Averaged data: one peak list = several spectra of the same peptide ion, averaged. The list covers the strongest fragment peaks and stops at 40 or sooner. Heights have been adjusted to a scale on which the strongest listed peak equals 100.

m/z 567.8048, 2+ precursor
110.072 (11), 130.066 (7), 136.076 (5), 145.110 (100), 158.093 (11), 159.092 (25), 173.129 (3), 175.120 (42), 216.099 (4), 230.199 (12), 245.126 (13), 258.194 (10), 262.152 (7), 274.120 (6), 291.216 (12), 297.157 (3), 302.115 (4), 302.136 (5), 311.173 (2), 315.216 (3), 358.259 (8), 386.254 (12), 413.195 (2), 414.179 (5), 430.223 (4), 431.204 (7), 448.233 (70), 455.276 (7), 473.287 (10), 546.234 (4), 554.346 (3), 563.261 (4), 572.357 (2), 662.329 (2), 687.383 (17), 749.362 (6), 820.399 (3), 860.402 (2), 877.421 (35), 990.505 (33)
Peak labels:
ion	m/z
intact tag	145.110
y1-NH3	158.093
Imm-W	159.092
y1	175.120
int. GAS	216.099
a1	230.199
y2-NH3	245.126
b1	258.194
y2	262.152
int. WS	274.120
int. DW	302.115
int. SVD	302.136
b2	315.216
a3	358.259
b3	386.254
y3-H2O	430.223
y3-NH3	431.204
y3	448.233
b4-H2O	455.276
b4	473.287
y4-NH3	546.234
b5-H2O	554.346
y4	563.261
b5	572.357
y5	662.329
b6	687.383
y6	749.362
y7	820.399
y8-NH3	860.402
y8	877.421
Candidates:
1. [+144.1021]-IGASVDWSR, probability 99%
Calculated monoisotopic mass: 1133.5951 Da
Explained intensity: 84%
Cleavages seen: 8 of 8
Order taken from the database: none

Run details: Species of origin: Plasmodium falciparum. Fragmentation method: HCD.